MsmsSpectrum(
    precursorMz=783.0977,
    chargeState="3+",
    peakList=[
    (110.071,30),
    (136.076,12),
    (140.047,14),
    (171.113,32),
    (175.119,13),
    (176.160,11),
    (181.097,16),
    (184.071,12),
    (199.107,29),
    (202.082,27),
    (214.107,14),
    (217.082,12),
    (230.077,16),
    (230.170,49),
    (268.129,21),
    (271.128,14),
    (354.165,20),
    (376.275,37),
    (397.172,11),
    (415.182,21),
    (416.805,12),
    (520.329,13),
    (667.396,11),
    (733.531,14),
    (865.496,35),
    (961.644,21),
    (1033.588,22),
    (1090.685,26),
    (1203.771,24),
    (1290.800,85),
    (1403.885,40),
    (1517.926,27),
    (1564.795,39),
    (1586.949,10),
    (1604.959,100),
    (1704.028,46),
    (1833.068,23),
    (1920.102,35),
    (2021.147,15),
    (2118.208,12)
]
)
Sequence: NDPTSEVSNLSLEEVK(+229.16)K(+229.16)
Posterior probability: 99%
Elemental formula: C95[13C]8H173N23[15N]2O36; Monoisotopic mass: 2346.2684 Da; Precursor mass error: +1.2 ppm; Cleavages seen: 15 of 16; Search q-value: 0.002; Precursor neutral mass: 2346.271 Da
Ions assigned:
376.275 → y1
733.531 → y2
416.805 → y3^2+
961.644 → y4
1090.685 → y5
1203.771 → y6
1290.800 → y7
1403.885 → y8
1517.926 → y9
1604.959 → y10
1704.028 → y11
1833.068 → y12
1920.102 → y13
2021.147 → y14
2118.208 → y15
230.077 → b2
1586.949 → y10-H2O
202.082 → a2
171.113 → PT-CO internal
181.097 → PT-H2O internal
199.107 → PT internal
217.082 → SE internal
415.182 → PTSE internal
230.170 → tag ion

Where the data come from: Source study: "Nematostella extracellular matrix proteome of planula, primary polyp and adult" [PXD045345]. Sample from Nematostella vectensis. Sample details: material: decellularized mesoglea (extracellular matrix). The proteins underwent trypsin digestion. MS used: Q Exactive.